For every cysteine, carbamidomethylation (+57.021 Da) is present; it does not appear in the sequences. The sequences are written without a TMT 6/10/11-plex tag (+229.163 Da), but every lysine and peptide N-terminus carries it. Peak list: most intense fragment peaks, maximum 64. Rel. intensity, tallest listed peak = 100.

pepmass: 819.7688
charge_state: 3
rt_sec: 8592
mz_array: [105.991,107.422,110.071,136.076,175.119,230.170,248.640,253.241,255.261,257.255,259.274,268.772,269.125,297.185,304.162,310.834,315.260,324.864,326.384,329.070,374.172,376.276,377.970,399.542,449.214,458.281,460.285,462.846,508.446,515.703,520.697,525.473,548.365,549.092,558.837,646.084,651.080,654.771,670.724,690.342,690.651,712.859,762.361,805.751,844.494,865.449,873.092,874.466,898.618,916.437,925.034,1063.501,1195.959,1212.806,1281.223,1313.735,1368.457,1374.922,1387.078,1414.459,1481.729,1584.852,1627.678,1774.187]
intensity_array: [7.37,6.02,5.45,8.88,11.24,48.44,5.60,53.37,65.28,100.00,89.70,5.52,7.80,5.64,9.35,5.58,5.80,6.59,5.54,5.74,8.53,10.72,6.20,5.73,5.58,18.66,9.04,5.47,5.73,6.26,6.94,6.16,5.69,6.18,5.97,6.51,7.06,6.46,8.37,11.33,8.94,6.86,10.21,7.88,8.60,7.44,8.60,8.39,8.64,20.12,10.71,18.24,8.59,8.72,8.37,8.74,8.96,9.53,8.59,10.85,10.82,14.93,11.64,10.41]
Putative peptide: LDVTSEYKFPEGSLEER (0.90)
Modified residues: only the fixed ones | Molecular formula: C104[13C]8H175N23[15N]2O36 | Calculated monoisotopic mass: 2456.2841 Da | Matched intensity: 19% | Precursor neutral mass: 2456.285 Da | Stretches of unproven order: L1-D2, V3-E6, Y7-K8, P10-E11, G12-E15
Identified fragments: 136.076: immonium Y | 175.119: y(1) | 230.170: whole tag | 304.162: y(2) | 315.260: a(1) | 458.281: b(2) | 690.342: y(6) | 874.466: b(6) | 916.437: y(8) | 1063.501: y(9)

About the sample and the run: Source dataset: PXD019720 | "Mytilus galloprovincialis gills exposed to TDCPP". Material from Mytilus galloprovincialis was analysed. Sample details: run type: fraction series; material: gills; mixed conditions: control, solvent control (acetone) and TDCPP 10 µg/L at 7 and 28 days; extract: high pH reversed-phase peptide fraction; fraction: fraction 4. The digestion used trypsin. Tandem mass spectra were obtained on LTQ Orbitrap Elite.